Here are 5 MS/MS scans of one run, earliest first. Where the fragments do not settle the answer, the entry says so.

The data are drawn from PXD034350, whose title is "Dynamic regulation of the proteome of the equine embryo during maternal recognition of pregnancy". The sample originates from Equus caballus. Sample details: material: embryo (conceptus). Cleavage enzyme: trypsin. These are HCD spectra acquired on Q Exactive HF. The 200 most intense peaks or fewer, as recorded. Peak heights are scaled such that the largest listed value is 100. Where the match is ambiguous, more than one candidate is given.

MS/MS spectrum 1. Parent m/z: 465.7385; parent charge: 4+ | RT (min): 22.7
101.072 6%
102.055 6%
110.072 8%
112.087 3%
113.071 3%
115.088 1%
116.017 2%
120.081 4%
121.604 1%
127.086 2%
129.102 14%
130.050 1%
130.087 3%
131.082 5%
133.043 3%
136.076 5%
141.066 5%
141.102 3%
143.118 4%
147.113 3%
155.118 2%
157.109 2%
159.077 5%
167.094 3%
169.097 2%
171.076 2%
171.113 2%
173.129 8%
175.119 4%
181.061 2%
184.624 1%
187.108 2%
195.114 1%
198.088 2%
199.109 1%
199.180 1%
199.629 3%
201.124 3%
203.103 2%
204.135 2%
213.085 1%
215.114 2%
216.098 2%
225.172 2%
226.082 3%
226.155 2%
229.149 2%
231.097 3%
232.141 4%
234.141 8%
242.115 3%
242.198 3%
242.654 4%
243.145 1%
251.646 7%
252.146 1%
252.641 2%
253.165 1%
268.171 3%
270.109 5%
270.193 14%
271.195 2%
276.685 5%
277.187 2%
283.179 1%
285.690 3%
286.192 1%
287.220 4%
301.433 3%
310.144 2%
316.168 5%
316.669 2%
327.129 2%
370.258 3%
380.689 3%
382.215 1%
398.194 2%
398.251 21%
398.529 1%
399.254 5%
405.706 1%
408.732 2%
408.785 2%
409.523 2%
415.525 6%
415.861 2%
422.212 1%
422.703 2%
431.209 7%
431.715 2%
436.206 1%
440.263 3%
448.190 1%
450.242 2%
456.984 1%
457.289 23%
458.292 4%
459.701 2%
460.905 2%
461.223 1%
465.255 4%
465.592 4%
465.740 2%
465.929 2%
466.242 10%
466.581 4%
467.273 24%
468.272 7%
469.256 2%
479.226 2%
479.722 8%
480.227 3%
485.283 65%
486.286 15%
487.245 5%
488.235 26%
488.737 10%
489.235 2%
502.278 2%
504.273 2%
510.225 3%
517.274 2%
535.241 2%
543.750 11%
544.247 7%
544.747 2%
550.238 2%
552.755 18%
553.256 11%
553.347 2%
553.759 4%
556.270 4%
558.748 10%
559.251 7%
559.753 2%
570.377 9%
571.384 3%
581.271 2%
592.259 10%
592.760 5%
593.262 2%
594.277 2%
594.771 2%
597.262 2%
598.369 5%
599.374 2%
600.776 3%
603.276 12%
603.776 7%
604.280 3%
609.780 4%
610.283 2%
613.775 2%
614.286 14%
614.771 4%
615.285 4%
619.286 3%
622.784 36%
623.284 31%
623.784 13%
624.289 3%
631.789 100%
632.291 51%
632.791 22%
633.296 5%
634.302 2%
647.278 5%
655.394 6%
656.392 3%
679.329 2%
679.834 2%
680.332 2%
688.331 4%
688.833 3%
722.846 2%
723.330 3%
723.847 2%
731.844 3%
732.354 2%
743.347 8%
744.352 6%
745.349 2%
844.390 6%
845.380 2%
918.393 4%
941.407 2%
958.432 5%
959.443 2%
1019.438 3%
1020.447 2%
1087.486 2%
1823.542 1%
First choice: no reliable match

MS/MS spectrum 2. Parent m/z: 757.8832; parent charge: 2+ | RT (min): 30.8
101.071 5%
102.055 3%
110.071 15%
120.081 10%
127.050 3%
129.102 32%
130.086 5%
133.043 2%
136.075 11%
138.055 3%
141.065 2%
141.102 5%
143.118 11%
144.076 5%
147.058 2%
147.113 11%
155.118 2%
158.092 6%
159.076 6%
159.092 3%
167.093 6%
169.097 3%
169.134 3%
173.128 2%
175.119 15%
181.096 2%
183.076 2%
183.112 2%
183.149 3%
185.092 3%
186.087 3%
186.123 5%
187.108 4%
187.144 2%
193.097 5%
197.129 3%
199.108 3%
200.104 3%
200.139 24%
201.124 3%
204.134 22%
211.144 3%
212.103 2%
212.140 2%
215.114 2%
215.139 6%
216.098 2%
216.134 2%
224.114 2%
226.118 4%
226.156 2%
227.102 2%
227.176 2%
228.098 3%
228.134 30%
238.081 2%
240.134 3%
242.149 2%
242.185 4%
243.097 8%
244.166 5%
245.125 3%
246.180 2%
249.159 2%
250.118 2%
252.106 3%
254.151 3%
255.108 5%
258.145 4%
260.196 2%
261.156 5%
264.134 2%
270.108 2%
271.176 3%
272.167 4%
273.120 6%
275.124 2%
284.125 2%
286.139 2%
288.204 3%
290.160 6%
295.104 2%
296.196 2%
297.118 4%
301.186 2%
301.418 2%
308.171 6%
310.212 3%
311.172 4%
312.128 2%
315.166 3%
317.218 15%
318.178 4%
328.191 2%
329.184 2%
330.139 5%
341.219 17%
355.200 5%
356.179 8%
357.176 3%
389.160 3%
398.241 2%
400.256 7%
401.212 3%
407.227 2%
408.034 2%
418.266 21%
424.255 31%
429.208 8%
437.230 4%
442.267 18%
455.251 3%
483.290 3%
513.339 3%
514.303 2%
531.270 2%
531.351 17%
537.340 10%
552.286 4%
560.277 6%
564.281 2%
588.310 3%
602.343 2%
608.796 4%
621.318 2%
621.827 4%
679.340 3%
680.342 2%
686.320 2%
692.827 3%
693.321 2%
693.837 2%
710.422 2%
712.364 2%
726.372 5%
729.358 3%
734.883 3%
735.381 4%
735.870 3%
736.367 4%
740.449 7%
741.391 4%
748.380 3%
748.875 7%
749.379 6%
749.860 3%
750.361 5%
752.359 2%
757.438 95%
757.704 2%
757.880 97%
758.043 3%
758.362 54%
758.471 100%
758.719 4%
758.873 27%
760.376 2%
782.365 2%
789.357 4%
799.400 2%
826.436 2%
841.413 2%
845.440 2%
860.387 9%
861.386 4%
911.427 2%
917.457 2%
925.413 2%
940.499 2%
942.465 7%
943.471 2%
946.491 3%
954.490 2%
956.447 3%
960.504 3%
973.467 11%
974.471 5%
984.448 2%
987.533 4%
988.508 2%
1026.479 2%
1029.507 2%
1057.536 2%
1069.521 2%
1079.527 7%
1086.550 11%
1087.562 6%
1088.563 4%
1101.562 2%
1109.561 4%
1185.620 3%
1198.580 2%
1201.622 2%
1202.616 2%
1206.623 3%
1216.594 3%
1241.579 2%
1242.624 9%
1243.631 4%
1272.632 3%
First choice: [Carbamidomethyl]-NTGVILANDANAER (prob. 0.70) or another sequence or form (prob. 0.30)
Fragment assignments: imm(E) 102.055 | a1 144.076 | y1-NH3 158.092 | y1 175.119 | a2 245.125 | b2-H2O 255.108 | b2 273.120 | b3-H2O 312.128 | b3 330.139 | a4 401.212 | b4 429.208 | y5 560.277 | y12++ 621.827 | p-H2O++ 748.875 | p-H2O++ 13C 749.379 | p++ 757.880 | y7 789.357 | y8 860.387 | y8 13C 861.386 | y9-NH3 956.447 | y9 973.467 | y9 13C 974.471 | y10-NH3 1069.521 | y10 1086.550 | y10 13C 1087.562 | y10 13C2 1088.563 | y11 1185.620 | y12 1242.624 | y12 13C 1243.631

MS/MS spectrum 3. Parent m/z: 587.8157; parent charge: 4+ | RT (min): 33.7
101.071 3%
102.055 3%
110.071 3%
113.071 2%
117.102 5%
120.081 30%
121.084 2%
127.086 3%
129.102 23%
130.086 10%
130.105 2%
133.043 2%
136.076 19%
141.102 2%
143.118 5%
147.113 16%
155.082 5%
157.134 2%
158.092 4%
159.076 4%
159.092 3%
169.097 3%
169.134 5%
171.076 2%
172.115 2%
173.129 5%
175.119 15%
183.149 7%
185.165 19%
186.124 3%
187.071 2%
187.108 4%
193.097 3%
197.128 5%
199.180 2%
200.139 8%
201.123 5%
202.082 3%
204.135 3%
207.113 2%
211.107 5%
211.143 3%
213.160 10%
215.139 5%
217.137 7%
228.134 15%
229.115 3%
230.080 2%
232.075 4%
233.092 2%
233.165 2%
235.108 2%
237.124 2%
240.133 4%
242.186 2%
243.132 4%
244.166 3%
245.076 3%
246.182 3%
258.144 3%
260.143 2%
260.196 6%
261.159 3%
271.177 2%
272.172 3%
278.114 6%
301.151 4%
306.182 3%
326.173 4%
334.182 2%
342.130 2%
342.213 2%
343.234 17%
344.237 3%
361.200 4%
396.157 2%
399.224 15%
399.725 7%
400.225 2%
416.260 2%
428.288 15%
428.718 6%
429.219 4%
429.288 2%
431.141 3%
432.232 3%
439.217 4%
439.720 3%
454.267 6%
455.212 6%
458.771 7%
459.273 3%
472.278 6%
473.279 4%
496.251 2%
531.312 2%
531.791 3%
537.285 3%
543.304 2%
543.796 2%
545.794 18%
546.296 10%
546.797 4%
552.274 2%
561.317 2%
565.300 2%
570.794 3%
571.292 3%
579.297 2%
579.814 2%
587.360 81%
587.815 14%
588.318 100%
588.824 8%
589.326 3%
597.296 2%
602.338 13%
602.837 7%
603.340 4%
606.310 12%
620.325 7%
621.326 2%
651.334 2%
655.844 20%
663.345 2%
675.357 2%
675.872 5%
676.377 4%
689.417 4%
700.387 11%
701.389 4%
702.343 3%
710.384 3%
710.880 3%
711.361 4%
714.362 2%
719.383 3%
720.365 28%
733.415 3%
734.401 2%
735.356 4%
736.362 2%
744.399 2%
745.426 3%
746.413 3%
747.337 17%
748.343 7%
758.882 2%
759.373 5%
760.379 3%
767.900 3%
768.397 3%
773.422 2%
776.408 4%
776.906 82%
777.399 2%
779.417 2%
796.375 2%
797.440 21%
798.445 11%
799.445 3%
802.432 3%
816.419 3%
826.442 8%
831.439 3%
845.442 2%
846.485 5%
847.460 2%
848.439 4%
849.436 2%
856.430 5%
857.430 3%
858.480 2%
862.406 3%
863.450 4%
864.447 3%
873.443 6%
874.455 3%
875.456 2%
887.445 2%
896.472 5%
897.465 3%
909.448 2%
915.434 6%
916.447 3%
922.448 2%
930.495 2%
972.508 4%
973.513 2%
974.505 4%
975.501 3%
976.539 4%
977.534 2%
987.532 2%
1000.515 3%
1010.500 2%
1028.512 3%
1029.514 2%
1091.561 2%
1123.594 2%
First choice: unknown

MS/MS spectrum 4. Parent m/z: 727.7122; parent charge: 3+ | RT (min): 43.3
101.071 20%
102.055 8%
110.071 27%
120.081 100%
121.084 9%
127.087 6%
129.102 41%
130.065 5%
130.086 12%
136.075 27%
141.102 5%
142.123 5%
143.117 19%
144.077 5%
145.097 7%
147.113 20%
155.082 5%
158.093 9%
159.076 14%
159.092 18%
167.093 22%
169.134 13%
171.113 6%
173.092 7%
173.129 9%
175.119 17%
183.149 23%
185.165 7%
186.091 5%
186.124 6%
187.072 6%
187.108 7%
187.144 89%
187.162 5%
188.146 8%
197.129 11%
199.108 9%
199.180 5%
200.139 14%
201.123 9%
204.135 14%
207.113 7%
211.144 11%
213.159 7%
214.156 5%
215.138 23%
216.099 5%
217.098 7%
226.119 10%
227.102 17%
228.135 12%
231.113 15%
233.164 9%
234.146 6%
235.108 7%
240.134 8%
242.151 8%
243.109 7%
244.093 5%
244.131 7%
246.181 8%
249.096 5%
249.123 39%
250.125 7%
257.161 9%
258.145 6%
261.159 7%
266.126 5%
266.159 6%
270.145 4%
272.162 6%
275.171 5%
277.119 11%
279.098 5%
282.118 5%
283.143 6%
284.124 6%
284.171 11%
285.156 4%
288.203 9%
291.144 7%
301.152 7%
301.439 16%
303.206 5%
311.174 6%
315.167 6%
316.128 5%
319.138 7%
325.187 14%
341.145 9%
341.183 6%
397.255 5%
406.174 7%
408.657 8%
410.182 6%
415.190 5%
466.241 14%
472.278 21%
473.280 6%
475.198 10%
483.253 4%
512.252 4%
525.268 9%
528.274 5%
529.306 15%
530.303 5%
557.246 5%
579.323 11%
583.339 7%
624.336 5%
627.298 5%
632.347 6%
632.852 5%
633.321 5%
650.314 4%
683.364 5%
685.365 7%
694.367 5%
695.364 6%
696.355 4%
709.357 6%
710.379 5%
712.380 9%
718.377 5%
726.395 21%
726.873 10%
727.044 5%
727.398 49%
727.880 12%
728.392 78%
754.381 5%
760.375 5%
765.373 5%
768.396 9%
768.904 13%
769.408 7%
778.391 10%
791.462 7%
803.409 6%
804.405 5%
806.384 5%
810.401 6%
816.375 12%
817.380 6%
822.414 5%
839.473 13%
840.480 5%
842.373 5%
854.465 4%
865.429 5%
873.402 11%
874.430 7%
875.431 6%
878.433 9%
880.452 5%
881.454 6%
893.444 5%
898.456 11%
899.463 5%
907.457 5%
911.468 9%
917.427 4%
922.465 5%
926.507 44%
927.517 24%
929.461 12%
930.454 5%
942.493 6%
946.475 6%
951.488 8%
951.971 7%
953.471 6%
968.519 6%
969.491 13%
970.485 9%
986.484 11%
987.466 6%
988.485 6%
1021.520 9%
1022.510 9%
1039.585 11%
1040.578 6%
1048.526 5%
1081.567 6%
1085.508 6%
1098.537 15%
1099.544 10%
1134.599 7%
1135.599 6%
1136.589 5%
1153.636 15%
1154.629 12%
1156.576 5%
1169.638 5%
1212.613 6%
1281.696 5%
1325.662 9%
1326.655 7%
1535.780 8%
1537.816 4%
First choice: TLGSVGEPINLEAWEWLHK with an M+2 precursor (prob. 0.99)
Fragment assignments: imm(E) 102.055 | imm(H) 110.071 | y1-H2O 129.102 | y1-NH3 130.086 | y1 147.113 | imm(W) 159.092 | a2 187.144 | a2 13C 188.146 | b2-H2O 197.129 | b2 215.138 | int(GSV-H2O) 226.119 | int(LGS-H2O) 240.134 | int(GSV) 244.131 | int(LGS) 258.145 | y2-H2O 266.159 | b3 272.162 | int(GEP) 284.124 | y2 284.171 | int(GSVG) 301.152 | int(PIN) 325.187 | b4-H2O 341.183 | y3 397.255 | y4 583.339 | y5-H2O 694.367 | y5-NH3 695.364 | y5 712.380 | p+++ 727.044 | y12++ 768.396 | y12++ 13C 768.904 | y12++ 13C2 769.408 | b9 854.465 | y6-H2O 880.452 | y6-H2O 13C 881.454 | y6 898.456 | y6 13C 899.463 | b10-NH3 951.488 | b10 968.519 | y7 969.491 | y7 13C 970.485 | y8 1098.537 | y8 13C 1099.544 | y10 1325.662 | y10 13C 1326.655 | y12 1535.780

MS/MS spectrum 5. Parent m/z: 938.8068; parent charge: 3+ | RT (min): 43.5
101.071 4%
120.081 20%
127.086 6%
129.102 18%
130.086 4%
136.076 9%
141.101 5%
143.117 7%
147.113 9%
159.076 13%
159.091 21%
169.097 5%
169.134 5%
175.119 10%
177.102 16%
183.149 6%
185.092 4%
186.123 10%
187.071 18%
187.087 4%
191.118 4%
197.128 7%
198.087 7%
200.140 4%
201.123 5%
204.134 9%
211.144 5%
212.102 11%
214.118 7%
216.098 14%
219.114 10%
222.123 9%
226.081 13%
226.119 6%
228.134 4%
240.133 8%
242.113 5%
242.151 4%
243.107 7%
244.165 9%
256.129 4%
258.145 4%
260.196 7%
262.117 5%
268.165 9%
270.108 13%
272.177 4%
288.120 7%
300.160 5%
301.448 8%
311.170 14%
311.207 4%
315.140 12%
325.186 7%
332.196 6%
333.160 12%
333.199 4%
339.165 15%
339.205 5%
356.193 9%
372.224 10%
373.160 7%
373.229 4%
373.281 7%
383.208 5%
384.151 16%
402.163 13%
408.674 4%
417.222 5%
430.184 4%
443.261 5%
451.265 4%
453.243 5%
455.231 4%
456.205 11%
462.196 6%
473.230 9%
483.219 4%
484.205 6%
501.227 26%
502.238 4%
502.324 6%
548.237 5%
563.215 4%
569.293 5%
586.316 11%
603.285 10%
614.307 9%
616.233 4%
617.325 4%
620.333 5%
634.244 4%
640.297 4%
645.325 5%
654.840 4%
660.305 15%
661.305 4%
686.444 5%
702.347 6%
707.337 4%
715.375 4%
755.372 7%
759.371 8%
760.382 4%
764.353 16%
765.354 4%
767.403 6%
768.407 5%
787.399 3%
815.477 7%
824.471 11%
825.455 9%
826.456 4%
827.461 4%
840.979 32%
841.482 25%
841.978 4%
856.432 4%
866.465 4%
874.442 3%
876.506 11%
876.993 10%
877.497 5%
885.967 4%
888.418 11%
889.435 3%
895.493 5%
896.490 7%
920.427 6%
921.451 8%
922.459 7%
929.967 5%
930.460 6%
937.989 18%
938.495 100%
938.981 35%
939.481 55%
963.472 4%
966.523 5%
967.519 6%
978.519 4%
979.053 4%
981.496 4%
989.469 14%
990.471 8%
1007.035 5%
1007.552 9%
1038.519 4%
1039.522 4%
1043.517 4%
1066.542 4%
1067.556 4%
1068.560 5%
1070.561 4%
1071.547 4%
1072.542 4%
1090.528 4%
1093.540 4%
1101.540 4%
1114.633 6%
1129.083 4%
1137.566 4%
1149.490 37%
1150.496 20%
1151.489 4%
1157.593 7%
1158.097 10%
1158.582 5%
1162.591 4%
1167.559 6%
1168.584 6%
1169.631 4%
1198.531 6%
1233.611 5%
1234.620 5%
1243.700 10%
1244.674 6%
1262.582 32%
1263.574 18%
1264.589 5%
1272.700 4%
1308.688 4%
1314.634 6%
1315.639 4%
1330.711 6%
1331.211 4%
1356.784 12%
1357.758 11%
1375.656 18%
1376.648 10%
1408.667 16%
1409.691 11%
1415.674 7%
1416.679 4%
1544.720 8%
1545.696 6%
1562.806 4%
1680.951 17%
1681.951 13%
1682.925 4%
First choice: DATNVGDEGGFAPNILENK[Carbamidomethyl]EALELLK (prob. 0.40) or DATNVGDEGGFAPNILE[Carbamidomethyl]NKEALELLK (prob. 0.15) or DATNVGDEGGFAPNILENKE[Carbamidomethyl]ALELLK (prob. 0.15) or another sequence or form (prob. 0.30)
Localization is not certain.
Fragment assignments for the first candidate: imm(F) 120.081 | y1-H2O 129.102 | y1-NH3 130.086 | y1 147.113 | a2 159.076 | b2 187.071 | y2 260.196 | int(GGF) 262.117 | b3-H2O 270.108 | b3 288.120 | int(PNI) 325.186 | y3 373.281 | b4-H2O 384.151 | b4 402.163 | b5-H2O 483.219 | b5-NH3 484.205 | b5 501.227 | y4 502.324 | y6 686.444 | y7 815.477 | y14++ 840.979 | y14++ 13C 841.482 | y14++ 13C2 841.978 | y15++ 876.506 | y18++ 1007.035 | y9 1114.633 | y20++ 1129.083 | y21++ 1157.593 | y21++ 13C 1158.097 | y10 1243.700 | y11 1356.784 | y14 1680.951 | y14 13C 1681.951